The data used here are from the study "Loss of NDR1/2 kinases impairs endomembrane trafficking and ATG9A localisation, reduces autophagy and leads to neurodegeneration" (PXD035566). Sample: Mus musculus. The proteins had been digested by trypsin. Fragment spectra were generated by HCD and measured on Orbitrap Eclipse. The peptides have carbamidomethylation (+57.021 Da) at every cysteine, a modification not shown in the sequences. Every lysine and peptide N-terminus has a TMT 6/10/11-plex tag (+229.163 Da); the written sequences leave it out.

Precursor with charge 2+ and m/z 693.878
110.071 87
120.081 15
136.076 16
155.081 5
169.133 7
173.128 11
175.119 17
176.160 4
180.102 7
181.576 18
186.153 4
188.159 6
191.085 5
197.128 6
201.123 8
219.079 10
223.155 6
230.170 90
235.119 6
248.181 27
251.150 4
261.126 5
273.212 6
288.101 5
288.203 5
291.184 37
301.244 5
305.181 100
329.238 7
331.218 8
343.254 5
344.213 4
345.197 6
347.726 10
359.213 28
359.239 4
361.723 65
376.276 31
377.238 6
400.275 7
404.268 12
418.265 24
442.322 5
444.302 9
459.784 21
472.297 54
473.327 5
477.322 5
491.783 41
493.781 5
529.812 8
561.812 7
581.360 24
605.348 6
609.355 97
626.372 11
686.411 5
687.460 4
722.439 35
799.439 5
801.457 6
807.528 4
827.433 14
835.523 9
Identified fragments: 359.213: b1 +E | 472.297: b2 +L | 609.355: b3 +H | 722.439: b4 +L | 835.523: b5 +L | 418.265: b5 2+ | 491.783: b6 2+ +M(+15.99) | 561.812: b8-H2O 2+ | 331.218: a1 | 444.302: a2 | 581.360: a3 | 807.528: a5 | 110.071: imm(H) | 230.170: cleaved tag
Ranked matches:
1) ELHLLM(+15.99)ASLD: very high
Elemental formula: C58[13C]4H104N13[15N]O19S | Matched intensity: 46% | Cleavages seen: 6 of 9 | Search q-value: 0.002 | Taxon: Mus musculus | Neutral mass: 1385.741 Da | Order not fixed by the main ion series: A7-D10